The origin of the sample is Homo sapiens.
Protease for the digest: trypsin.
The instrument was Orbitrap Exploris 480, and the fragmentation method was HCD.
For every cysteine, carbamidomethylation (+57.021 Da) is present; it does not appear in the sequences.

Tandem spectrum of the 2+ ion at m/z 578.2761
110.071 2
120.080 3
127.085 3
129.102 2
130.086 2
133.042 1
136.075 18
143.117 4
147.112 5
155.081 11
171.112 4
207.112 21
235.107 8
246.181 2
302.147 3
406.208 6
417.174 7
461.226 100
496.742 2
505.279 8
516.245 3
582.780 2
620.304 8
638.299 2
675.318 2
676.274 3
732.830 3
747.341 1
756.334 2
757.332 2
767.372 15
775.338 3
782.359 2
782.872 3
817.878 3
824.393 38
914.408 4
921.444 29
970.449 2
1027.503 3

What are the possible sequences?
YAPGFDVCVK, 0.99

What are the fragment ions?
120.08 imm. F; 127.09 int. PG-CO; 129.10 y1-H2O; 130.09 y1-NH3; 133.04 imm. C(cam); 136.08 imm. Y; 147.11 y1; 155.08 int. PG; 207.11 a2; 235.11 b2; 246.18 y2; 302.15 int. PGF; 406.21 y3; 417.17 int. PGFD; 461.23 y8++; 496.74 y9++; 505.28 y4; 516.25 int. PGFDV; 620.30 y5; 676.27 int. PGFDVC; 767.37 y6; 824.39 y7; 921.44 y8

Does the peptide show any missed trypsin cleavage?
The peptide contains none.